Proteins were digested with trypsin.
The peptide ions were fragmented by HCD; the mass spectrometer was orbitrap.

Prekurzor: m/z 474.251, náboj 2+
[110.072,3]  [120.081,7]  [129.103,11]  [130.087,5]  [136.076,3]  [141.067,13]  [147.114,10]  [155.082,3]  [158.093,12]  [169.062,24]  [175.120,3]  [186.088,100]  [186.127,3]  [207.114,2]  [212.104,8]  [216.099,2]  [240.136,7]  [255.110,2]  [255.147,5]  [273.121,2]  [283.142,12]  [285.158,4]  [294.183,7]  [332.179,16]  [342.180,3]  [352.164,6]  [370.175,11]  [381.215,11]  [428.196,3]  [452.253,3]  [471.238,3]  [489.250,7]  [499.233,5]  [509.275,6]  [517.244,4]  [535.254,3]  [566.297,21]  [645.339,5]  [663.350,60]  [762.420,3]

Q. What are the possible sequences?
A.
1. ANVPGGASFK | very strong, 99%

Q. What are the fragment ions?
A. {"F immonium": 120.081, "y1-H2O": 129.103, "y1-NH3": 130.087, "y1": 147.114, "internal PG": 155.082, "a2": 158.093, "b2-NH3": 169.062, "b2": 186.088, "internal PGG": 212.104, "internal GAS": 216.099, "internal GGAS": 273.121, "internal PGGA": 283.142, "b3": 285.158, "y2": 294.183, "y7++": 332.179, "internal PGGAS": 370.175, "y3": 381.215, "y4": 452.253, "y5": 509.275, "internal PGGASF": 517.244, "y6": 566.297, "y7-H2O": 645.339, "y7": 663.350, "y8": 762.420}

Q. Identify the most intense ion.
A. The ion observed at m/z 186.088 is b2. It represents the first 2 residues (AN), charge 1+.

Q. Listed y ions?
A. y1, y2, y3, y4, y5, y6, y7 and y8.

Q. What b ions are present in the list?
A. b2 and b3.